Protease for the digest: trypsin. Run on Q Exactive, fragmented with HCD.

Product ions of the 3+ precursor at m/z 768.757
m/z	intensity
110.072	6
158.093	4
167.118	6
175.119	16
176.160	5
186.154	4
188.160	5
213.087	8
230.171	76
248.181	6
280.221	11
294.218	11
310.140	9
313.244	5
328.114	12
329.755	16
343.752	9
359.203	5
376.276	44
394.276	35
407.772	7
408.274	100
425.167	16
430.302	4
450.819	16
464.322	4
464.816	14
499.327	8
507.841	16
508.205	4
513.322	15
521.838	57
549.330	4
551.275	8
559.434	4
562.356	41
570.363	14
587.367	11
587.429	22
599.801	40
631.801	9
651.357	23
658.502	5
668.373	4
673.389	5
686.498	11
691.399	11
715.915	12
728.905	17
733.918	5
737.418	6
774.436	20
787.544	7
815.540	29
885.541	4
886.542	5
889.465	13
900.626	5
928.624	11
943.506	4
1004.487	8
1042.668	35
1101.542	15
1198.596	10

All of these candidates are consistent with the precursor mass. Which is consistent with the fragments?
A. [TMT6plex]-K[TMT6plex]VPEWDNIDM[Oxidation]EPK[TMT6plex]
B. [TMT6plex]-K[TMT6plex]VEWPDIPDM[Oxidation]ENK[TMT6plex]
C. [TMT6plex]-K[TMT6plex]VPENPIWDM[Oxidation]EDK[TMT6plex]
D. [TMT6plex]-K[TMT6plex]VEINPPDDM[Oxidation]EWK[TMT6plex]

The answer is [TMT6plex]-K[TMT6plex]VEINPPDDM[Oxidation]EWK[TMT6plex], option D. Series b and y, matched ions: 5 for A, 7 for B, 6 for C and 16 for D.

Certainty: 99%
Annotation: 408.27 b3++, 230.17 intact tag, 521.84 b5++, 376.28 y1, 562.36 y2, 599.80 y8-CH4SO++, 1042.67 b5, 815.54 b3, 587.43 b1, 774.44 y4-CH4SO, 425.17 int PPDD, 1101.54 y7-CH4SO, 513.32 b5-NH3++, 464.82 b4++, 570.36 b6++, 889.47 y5-CH4SO, 328.11 int PDD, 294.22 b1++, 686.50 b2, 928.62 b4, 691.40 y3, 1198.60 y8-CH4SO, 631.80 y8++, 310.14 int PPD, 343.75 b2++, 213.09 int PD, 1004.49 y6-CH4SO, 787.54 a3, 673.39 y3-H2O, 900.63 a4, 733.92 b9++, 658.50 a2, 559.43 a1